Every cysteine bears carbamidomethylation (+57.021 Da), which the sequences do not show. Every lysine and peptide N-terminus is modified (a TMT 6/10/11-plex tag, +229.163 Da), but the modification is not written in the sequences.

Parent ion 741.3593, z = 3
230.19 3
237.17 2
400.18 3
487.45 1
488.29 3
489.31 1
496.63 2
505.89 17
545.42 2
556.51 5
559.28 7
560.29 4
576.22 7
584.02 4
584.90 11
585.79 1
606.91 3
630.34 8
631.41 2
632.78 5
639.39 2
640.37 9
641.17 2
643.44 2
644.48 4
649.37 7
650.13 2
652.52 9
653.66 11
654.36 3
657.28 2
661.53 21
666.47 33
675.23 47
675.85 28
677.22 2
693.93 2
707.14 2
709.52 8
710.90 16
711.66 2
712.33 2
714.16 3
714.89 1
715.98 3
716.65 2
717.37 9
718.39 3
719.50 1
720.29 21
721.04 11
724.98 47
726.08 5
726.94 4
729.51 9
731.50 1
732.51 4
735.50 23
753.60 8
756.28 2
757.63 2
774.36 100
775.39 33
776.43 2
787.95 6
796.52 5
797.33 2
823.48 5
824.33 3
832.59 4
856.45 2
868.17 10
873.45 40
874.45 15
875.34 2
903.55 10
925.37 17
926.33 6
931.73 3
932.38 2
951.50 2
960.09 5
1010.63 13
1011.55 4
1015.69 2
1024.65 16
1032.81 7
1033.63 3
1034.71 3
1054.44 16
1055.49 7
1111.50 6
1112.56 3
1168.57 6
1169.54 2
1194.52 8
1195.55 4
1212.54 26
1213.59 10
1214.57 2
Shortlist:
1) MTNYGEEGTHVGSAAALER, 99%
Molecular formula: C90[13C]4H149N26[15N]O33S
Error: -3.4 ppm
Share of listed intensity explained: 65%
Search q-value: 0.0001
Source protein: 2-oxoisovalerate dehydrogenase subunit alpha, mitochondrial (Bckdha, P11960)
Taxon: Rattus norvegicus
Peptide ends: one end was not made by the enzyme
Residues whose order the peaks leave open: M1-E6, G8-T9
Marked peaks: y3-NH3 at 400.18; y4 at 488.29; y10^2+ at 505.89; y12^2+ at 584.90; y6 at 630.34; y6 M+1 at 631.41; y13-H2O^2+ at 640.37; y13^2+ at 649.37; b10-H2O^2+ at 666.47; b10^2+ at 675.23; y7 at 717.37; y7 M+1 at 718.39; b11^2+ at 724.98; parent-H2O^3+ at 735.50; y8 at 774.36; y8 M+1 at 775.39; b15^2+ at 868.17; y9 at 873.45; y9 M+1 at 874.45; b16^2+ at 903.55; b6 at 925.37; b6 M+1 at 926.33; b17^2+ at 960.09; y10 at 1010.63; y10 M+1 at 1011.55; b18^2+ at 1024.65; b7 at 1054.44; b7 M+1 at 1055.49; y12 at 1168.57; y12 M+1 at 1169.54; b9-H2O at 1194.52; b9-H2O M+1 at 1195.55; b9 at 1212.54; b9 M+1 at 1213.59

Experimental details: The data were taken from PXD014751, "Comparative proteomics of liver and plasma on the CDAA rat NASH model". The sample material stems from Rattus norvegicus. Sample conditions: strain: Han Wistar (RjHan:WI); time: 12 weeks on diet; diet: CDAA and CSAA animals mixed in one TMT plex. Digestion enzyme: trypsin. MS2 spectra: CID, acquired on Orbitrap Fusion Lumos. Fragment masses are of low resolution, good to about 0.5 m/z.